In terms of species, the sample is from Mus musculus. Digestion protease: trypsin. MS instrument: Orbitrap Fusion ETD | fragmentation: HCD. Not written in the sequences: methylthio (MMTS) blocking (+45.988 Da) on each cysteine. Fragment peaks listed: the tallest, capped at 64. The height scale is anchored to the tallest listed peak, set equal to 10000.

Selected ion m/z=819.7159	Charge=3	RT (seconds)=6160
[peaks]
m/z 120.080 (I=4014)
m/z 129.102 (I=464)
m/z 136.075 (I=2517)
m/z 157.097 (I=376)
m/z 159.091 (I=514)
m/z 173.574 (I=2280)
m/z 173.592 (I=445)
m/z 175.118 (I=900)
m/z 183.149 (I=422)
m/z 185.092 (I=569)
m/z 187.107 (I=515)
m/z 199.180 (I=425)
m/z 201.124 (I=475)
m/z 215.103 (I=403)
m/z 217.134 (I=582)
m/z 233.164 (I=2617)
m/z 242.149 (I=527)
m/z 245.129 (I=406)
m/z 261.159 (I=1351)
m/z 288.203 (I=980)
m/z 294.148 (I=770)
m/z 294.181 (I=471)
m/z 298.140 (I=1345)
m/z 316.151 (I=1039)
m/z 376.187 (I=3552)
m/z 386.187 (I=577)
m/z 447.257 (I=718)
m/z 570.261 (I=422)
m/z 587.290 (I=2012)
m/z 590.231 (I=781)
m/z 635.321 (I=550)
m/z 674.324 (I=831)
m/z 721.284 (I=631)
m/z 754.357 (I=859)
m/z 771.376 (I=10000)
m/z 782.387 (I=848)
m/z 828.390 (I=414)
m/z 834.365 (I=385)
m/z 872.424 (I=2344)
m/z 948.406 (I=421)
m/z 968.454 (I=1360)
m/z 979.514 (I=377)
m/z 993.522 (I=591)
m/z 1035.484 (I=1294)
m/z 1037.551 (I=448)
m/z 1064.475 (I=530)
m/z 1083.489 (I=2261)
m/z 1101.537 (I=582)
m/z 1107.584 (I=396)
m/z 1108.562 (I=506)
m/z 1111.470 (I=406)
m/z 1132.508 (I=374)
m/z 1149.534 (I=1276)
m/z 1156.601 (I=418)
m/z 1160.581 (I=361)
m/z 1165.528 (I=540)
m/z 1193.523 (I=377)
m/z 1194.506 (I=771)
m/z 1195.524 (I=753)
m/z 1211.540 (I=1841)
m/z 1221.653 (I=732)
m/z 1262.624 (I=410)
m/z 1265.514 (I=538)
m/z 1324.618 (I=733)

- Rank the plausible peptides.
  1. FIDVPTLCEMLNYTPSPSNNR (prob. 99%)

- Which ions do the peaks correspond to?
  771.376 = y_7, 120.080 = Imm-F, 376.187 = b_3, 233.164 = a_2, 136.075 = Imm-Y, 872.424 = y_8, 587.290 = y_5, 261.159 = b_2, 1035.484 = y_9, 1149.534 = y_10, 175.118 = y_1, 754.357 = y_7-NH3, 674.324 = y_6, 590.231 = internal PTLCE, 294.148 = y_5++, 1195.524 = b_10, 386.187 = y_7++, 185.092 = internal PS, 1064.475 = b_9, 187.107 = internal DV-CO, 570.261 = y_5-NH3, 1262.624 = y_11, 215.103 = internal DV, 157.097 = internal PS-CO, 1132.508 = y_10-NH3